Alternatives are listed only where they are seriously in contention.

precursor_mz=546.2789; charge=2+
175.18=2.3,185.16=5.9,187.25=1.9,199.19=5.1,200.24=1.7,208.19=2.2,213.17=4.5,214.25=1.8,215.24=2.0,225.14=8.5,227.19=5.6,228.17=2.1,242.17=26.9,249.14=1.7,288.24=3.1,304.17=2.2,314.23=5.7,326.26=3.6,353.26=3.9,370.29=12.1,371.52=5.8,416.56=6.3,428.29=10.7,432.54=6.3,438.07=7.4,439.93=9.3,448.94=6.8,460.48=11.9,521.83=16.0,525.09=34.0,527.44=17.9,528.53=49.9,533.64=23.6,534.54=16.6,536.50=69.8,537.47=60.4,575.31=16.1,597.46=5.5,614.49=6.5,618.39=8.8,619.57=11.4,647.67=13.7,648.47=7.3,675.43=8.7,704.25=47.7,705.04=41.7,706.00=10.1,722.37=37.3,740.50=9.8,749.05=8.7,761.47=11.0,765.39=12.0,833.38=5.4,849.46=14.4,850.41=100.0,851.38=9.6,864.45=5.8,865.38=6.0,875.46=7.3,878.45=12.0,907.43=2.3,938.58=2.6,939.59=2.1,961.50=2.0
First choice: LQQFFNER[Label:13C(6)15N(4)]
P(correct): 99%
Modified residues: a heavy SILAC label on R8
Intensity explained: 30%
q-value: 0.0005
Protein match: Unconventional myosin-VI (MYO6, Q9UM54)
Taxon: Homo sapiens
Observed mass: 1090.543 Da
Order taken from the database: L1-Q2
Ions assigned:
185.16 → y1
314.23 → y2
428.29 → y3
575.31 → y4
288.24 → y4^2
722.37 → y5
850.41 → y6
242.17 → b2
370.29 → b3
907.43 → b7
833.38 → y6-NH3
961.50 → y7-NH3
225.14 → b2-NH3
353.26 → b3-NH3
761.47 → b6-NH3
851.38 → y6 isotope

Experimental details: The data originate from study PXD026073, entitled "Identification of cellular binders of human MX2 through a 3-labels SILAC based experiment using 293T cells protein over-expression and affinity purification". Sample origin: Homo sapiens. Digested with trypsin. Instrument used: LTQ Orbitrap Velos. The fragment scans are low resolution (about ±0.5 m/z).